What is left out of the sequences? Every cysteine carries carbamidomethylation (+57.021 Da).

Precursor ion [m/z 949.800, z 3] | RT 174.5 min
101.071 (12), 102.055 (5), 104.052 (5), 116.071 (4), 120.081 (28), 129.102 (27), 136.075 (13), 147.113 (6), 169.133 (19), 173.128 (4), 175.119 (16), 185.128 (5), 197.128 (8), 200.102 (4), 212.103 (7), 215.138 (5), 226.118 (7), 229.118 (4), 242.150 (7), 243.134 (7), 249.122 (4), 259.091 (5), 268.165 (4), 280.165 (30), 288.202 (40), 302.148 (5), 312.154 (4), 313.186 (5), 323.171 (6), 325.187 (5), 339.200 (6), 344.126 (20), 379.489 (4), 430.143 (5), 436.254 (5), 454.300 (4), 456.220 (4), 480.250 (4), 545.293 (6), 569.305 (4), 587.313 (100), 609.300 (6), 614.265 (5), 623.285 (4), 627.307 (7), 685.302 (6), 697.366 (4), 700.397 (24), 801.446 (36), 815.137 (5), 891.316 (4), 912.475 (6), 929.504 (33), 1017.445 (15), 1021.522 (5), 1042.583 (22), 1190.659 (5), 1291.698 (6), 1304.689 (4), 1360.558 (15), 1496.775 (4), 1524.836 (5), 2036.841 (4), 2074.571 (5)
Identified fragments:
101.071: imm. Q
102.055: a1
104.052: imm. M
120.081: imm. F
169.133: internal-PV-CO
175.119: y1
185.128: internal-LA
197.128: internal-PV
200.102: internal-AQ
215.138: a2
229.118: internal-DL
242.150: internal-IQ
243.134: b2
249.122: internal-TF
288.202: y2
312.154: internal-DPV
313.186: internal-LAQ
344.126: internal-PMD
569.305: y5-H2O
587.313: y5
609.300: b6-H2O
627.307: b6
700.397: y6
801.446: y7
912.475: y8-NH3
929.504: y8
1017.445: b10
1042.583: y9
1360.558: b13
Best candidate: ELAQNASSDTPMDPVTFIQTLPSDLR with an M+1 precursor [fairly high]
Mods: none | Chemical formula: C122H196N32O44S | Bond coverage: 11 of 25 | Protein match: E3 ubiquitin-protein ligase HUWE1 (HUWE1, Q7Z6Z7) | Observed mass: 2846.378 Da (M+1 peak)

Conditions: Origin (species): Homo sapiens. Sample details: method: strong cation exchange fractionation; extract: strong cation exchange peptide fraction; fraction: SCX fraction 3. Proteins were digested with trypsin. The data were collected using HCD fragmentation.